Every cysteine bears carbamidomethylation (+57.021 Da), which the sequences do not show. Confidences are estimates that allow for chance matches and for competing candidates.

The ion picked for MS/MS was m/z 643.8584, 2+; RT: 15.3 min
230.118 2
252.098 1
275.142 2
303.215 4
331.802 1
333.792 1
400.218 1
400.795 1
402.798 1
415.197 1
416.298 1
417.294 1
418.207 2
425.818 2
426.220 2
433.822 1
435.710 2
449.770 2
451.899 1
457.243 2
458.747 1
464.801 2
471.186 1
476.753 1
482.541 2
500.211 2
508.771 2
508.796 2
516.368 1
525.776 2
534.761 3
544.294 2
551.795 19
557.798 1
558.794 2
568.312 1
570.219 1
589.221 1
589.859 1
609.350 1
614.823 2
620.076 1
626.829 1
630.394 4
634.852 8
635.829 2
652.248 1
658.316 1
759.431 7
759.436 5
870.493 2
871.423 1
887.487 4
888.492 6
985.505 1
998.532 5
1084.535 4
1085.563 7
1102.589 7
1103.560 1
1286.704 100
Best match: ALSQQEDVIKR
Confidence in the match: near certain
Modifications: none
Molecular formula: C54H95N17O19
Precursor mass error: +2.5 ppm
Intensity explained: 67%
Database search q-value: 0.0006
From protein: ATP-dependent DNA helicase (CCNA_00694, A0A0H3C6D8)
Organism: Caulobacter vibrioides
Precursor neutral mass: 1285.702 Da
Labelled peaks: prec 1286.704 | y9++ 551.795 | prec-H2O++ 634.852 | y9 1102.589 | y9-NH3 1085.563 | y8-NH3 998.532 | y6 759.436 | y5 630.394 | y2 303.215 | y7 887.487 | internal LSQQ 457.243 | y3 416.298 | b8 871.423 | b4 400.218

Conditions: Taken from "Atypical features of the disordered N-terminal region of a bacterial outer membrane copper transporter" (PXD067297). The sample was obtained from Caulobacter vibrioides NA1000. Sample details: strain: NA1000; medium: PYE. Proteolysis: trypsin. Source instrument: timsTOF Pro.